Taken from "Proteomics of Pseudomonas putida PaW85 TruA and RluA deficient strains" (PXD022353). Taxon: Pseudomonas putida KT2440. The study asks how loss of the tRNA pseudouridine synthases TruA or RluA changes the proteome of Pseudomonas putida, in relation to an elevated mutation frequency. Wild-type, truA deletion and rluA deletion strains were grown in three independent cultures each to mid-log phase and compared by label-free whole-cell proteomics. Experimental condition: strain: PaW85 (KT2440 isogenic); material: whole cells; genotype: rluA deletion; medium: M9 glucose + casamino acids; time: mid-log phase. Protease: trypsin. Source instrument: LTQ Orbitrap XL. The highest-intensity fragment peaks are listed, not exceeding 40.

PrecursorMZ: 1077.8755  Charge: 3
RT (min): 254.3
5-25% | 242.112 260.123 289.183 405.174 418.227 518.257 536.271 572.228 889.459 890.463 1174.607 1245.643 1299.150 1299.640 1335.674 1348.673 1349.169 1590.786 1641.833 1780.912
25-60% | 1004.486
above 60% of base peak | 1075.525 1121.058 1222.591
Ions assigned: 242.112 -> b3-H2O | 260.123 -> b3 | 289.183 -> y3 | 405.174 -> b4-H2O | 418.227 -> y4 | 518.257 -> b5-H2O | 536.271 -> b5 | 889.459 -> y8 | 890.463 -> y8 iso1 | 1004.486 -> y9 | 1075.525 -> y10 | 1222.591 -> y11 | 1299.150 -> y24++ | 1335.674 -> y12 | 1348.673 -> y25++ | 1349.169 -> y25++ iso1 | 1590.786 -> y15 | 1641.833 -> b15
Peptide: SATYLVSLLDSKFESPASLFADEQTIEAAK (0.90)
Chemical formula: C145H227N33O50 | Share of listed intensity explained: 67% | Bonds covered: 11 of 29 | Observed mass: 3230.605 Da | Residues whose order the peaks leave open: S1-T3, Y4-L5, S7-S15, P16-S18, E23-I26, A28-K30